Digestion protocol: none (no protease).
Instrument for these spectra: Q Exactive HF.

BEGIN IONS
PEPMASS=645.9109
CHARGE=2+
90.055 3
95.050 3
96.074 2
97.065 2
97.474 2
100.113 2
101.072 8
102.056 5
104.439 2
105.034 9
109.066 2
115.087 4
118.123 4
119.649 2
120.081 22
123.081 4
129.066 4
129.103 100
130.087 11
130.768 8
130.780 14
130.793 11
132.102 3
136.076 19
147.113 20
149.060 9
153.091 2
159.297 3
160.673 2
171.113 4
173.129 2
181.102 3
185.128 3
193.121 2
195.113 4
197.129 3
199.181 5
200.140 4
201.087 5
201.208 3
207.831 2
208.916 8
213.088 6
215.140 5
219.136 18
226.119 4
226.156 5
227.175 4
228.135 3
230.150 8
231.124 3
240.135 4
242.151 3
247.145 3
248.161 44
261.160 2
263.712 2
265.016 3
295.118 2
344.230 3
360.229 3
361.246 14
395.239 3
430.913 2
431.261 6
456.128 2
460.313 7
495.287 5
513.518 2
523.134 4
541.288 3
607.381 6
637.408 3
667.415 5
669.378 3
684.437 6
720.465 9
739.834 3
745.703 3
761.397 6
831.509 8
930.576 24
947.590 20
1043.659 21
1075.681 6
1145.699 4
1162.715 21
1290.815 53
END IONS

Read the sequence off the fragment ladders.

Precursor: m/z 645.9109; charge: 2+; neutral mass: 1289.807 Da.

Here is the y series, read from the C-terminus and starting from water plus a proton (19.018):
y1 147.113: +128.095 = K
y2 248.161: +101.048 = T
y3 361.246: +113.085 = L/I
y4 460.313: +99.067 = V
y5 607.381: +147.068 = F
y6 720.465: +113.084 = L/I
y8 947.590: +227.125 = a gap consistent with A + R, or L/I + N, or Q + V
y9 1075.681: +128.091 = K
y10 1162.715: +87.034 = S
Subtract the last y ion from the whole peptide (MH+): 128.10 = K

The b-ion series, read from the N-terminus, with a start of 1.007 (one proton):
b 344.230: +343.223 = residues left unassigned
b 684.437: +340.207 = residues left unassigned
b 831.509: +147.072 = F
b 930.576: +99.067 = V
b 1043.659: +113.083 = L/I
Whole peptide (MH+, less water) minus the last b ion: 229.14 = a gap consistent with K + T

These singly charged ions give only part of the sequence: KSK[227.125]LFVLTK. L = Leu or Ile.

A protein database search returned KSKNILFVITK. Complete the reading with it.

- NI: calculated 227.127, observed 227.125
Total: 1289.807 Da calculated, 1289.807 Da from the precursor.

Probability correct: 99%
Identified fragments:
120.081	imm F
129.103	y1-H2O
130.087	y1-NH3
147.113	y1
230.150	y2-H2O
248.161	y2
344.230	b3
360.229	internal LFV
361.246	y3
460.313	y4
607.381	y5
667.415	b6-NH3
684.437	b6
720.465	y6
831.509	b7
930.576	b8
947.590	y8
1043.659	b9
1075.681	y9
1145.699	y10-NH3
1162.715	y10
1290.815	p